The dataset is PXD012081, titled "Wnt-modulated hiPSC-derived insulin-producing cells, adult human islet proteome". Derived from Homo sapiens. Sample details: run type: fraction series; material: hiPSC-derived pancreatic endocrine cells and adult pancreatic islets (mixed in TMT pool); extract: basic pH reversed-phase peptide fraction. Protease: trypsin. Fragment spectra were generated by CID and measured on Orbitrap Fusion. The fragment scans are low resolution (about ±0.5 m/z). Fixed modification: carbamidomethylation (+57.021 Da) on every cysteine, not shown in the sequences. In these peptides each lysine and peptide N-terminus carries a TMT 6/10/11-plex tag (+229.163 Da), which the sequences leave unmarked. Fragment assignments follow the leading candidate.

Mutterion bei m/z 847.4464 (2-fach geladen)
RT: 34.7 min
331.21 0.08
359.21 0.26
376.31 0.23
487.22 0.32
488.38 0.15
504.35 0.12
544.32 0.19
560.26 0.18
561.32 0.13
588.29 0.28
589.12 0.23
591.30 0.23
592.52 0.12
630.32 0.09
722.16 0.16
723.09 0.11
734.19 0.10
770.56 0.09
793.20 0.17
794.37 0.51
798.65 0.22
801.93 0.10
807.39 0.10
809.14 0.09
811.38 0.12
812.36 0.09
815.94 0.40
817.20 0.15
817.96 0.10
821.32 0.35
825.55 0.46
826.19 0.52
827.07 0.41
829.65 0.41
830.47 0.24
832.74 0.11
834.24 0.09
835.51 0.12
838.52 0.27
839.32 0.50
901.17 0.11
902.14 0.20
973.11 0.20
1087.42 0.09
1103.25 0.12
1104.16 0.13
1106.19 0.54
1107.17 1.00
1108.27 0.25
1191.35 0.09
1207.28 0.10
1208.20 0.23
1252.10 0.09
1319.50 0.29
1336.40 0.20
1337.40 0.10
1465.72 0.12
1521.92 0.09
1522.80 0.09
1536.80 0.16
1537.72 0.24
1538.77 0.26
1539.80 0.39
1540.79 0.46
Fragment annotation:
| m/z | ion |
|---|---|
| 376.31 | y1 +K |
| 504.35 | y2 +Q |
| 591.30 | y3 +S |
| 359.21 | b1 +E |
| 487.22 | b2 +Q |
| 588.29 | b3 +T |
| 331.21 | a1 |
| 560.26 | a3 |
| 838.52 | parent-H2O²⁺ |
| 839.32 | parent-NH3²⁺ |
Ranked matches:
1. EQTPSEAMSQK 0.99
Explained intensity: 17%
Backbone bonds with an ion: 6 of 10
Precursor neutral mass: 1692.878 Da
Residues the ladder does not order: P4-M8